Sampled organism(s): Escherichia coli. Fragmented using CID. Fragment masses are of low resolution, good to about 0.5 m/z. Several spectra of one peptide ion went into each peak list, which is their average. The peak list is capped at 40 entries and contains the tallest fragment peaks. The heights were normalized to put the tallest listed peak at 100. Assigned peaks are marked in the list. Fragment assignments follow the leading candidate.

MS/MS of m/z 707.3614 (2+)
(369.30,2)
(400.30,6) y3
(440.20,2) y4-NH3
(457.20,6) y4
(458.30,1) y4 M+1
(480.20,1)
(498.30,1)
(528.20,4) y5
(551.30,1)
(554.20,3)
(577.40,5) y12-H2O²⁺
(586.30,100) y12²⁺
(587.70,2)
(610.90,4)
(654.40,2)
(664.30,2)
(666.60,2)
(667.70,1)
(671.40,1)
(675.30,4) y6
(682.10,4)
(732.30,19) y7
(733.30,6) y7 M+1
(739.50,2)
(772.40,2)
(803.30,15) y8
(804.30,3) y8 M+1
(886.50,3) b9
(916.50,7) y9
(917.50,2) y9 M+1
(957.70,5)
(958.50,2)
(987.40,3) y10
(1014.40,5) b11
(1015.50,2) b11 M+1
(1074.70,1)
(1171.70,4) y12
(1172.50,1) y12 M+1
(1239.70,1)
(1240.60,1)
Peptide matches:
  LEPSALAGM[+15.9949]AGPQR (0.99)
Theoretical neutral mass: 1412.7082 Da
Matched intensity: 83%
Bonds covered: 9 of 13
Protein match: D-serine dehydratase (dsdA, P00926)
Residues: 383-396
Residues whose order the peaks leave open: L1-E2, P3-S4, P12-R14